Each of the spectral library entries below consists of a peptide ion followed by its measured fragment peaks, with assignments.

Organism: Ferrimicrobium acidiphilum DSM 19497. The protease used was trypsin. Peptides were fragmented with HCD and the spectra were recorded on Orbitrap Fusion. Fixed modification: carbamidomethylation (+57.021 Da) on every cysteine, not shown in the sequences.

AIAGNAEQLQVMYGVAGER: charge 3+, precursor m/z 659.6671
m/z=892.464, relInt=1000
m/z=446.735, relInt=760
m/z=588.311, relInt=385, ion=y6
m/z=617.260, relInt=325
m/z=882.413, relInt=286, ion=y8
m/z=751.374, relInt=261, ion=y7
m/z=783.336, relInt=257
m/z=828.465, relInt=196
m/z=159.112, relInt=184
m/z=801.346, relInt=166
m/z=1175.623, relInt=158
m/z=981.481, relInt=114, ion=y9
m/z=554.332, relInt=107
m/z=1176.610, relInt=91
m/z=996.518, relInt=86, ion=b10
m/z=432.220, relInt=84, ion=y4
m/z=896.439, relInt=82
m/z=546.223, relInt=80
m/z=1078.564, relInt=79, ion=b11-17
m/z=785.346, relInt=77
m/z=755.366, relInt=73, ion=b8
m/z=414.736, relInt=70
m/z=1095.584, relInt=69, ion=b11
m/z=648.377, relInt=67
m/z=795.406, relInt=66
m/z=746.358, relInt=65
m/z=187.107, relInt=63
m/z=900.413, relInt=58
m/z=599.255, relInt=58
m/z=157.133, relInt=54, ion=a2
m/z=864.401, relInt=51, ion=y8-18
m/z=714.315, relInt=50
m/z=392.170, relInt=45
m/z=446.665, relInt=43
m/z=1111.622, relInt=43
m/z=415.242, relInt=43
m/z=415.182, relInt=42
m/z=185.129, relInt=39, ion=b2
m/z=167.081, relInt=38
m/z=531.288, relInt=38, ion=y5
m/z=498.760, relInt=38
m/z=991.529, relInt=37
m/z=245.127, relInt=37
m/z=969.445, relInt=36
m/z=1226.625, relInt=36, ion=b12
m/z=548.785, relInt=36
m/z=1068.499, relInt=36
m/z=361.183, relInt=35, ion=y3
m/z=441.706, relInt=34, ion=y8(2+)
m/z=884.406, relInt=34
m/z=1109.544, relInt=33, ion=y10
m/z=397.171, relInt=32
m/z=987.459, relInt=32
m/z=496.270, relInt=32
m/z=175.119, relInt=31, ion=y1
m/z=868.466, relInt=30, ion=b9
m/z=266.150, relInt=30, ion=y5(2+)
m/z=803.360, relInt=29
m/z=1110.568, relInt=29
m/z=796.419, relInt=29
m/z=786.359, relInt=28
m/z=1246.662, relInt=28
m/z=756.358, relInt=27
m/z=455.264, relInt=27
Assignment confidence: 0.99

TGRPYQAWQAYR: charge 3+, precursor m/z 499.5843
m/z=537.278, relInt=1000, ion=y4
m/z=774.388, relInt=771, ion=b7
m/z=723.356, relInt=596, ion=y5
m/z=159.092, relInt=516, ion=imm(W)
m/z=409.220, relInt=466, ion=y3
m/z=794.393, relInt=447, ion=y6
m/z=703.352, relInt=321, ion=b6
m/z=352.180, relInt=280, ion=b6(2+)
m/z=771.435, relInt=249
m/z=746.394, relInt=247, ion=a7
m/z=575.293, relInt=221, ion=b5
m/z=520.253, relInt=208, ion=y4-17
m/z=670.386, relInt=203
m/z=338.182, relInt=178, ion=y2
m/z=199.181, relInt=147
m/z=296.664, relInt=147
m/z=387.698, relInt=139, ion=b7(2+)
m/z=960.466, relInt=117, ion=b8
m/z=227.175, relInt=114
m/z=175.119, relInt=104, ion=y1
m/z=274.153, relInt=98
m/z=592.315, relInt=82
m/z=757.364, relInt=77, ion=b7-17
m/z=519.268, relInt=74, ion=y4-18
m/z=345.155, relInt=73
m/z=187.087, relInt=73
m/z=315.178, relInt=72, ion=b3
m/z=480.739, relInt=71, ion=b8(2+)
m/z=676.345, relInt=69
m/z=466.741, relInt=68
m/z=698.350, relInt=68, ion=y11(2+)
m/z=379.187, relInt=64, ion=b7-17(2+)
m/z=602.306, relInt=58
m/z=675.359, relInt=54, ion=a6
m/z=233.129, relInt=53
m/z=130.065, relInt=52
m/z=365.188, relInt=51
m/z=458.229, relInt=50
m/z=362.183, relInt=50, ion=y5(2+)
m/z=353.669, relInt=49, ion=y5-17(2+)
m/z=377.217, relInt=49
m/z=690.340, relInt=47
m/z=335.698, relInt=47
m/z=386.221, relInt=47
m/z=258.124, relInt=45, ion=internal AW
m/z=170.060, relInt=44
m/z=321.157, relInt=44, ion=y2-17
m/z=547.299, relInt=43, ion=a5
m/z=260.137, relInt=41
m/z=343.175, relInt=41, ion=b6-18(2+)
m/z=343.670, relInt=41, ion=b6-17(2+)
m/z=490.301, relInt=40
m/z=328.221, relInt=39
m/z=932.472, relInt=38, ion=a8
m/z=132.081, relInt=38
m/z=544.768, relInt=36, ion=b9(2+)
m/z=959.469, relInt=34
m/z=706.333, relInt=34, ion=y5-17
m/z=136.076, relInt=34, ion=imm(Y)
m/z=777.364, relInt=33, ion=y6-17
m/z=230.129, relInt=32, ion=internal AW-28
m/z=389.184, relInt=31, ion=y6-17(2+)
m/z=884.512, relInt=31
m/z=688.322, relInt=30
Assignment confidence: 0.99

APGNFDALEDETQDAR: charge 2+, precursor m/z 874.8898
m/z=1147.525, relInt=1000, ion=y10
m/z=963.409, relInt=805, ion=y8
m/z=1076.489, relInt=759, ion=y9
m/z=839.370, relInt=749, ion=y15(2+)
m/z=1262.552, relInt=716, ion=y11
m/z=1409.629, relInt=588, ion=y12
m/z=1580.693, relInt=551, ion=y14
m/z=246.157, relInt=401, ion=y2
m/z=834.360, relInt=374, ion=y7
m/z=866.878, relInt=336
m/z=964.400, relInt=329
m/z=866.389, relInt=296, ion=precursor-17(2+)
m/z=531.226, relInt=276
m/z=269.124, relInt=235, ion=internal PGN
m/z=585.228, relInt=233, ion=b6-17
m/z=656.274, relInt=218, ion=b7-17
m/z=614.476, relInt=211
m/z=1298.165, relInt=211
m/z=719.324, relInt=185, ion=y6
m/z=471.375, relInt=184
m/z=160.585, relInt=156
m/z=216.387, relInt=153
m/z=162.265, relInt=136
Assignment confidence: 0.99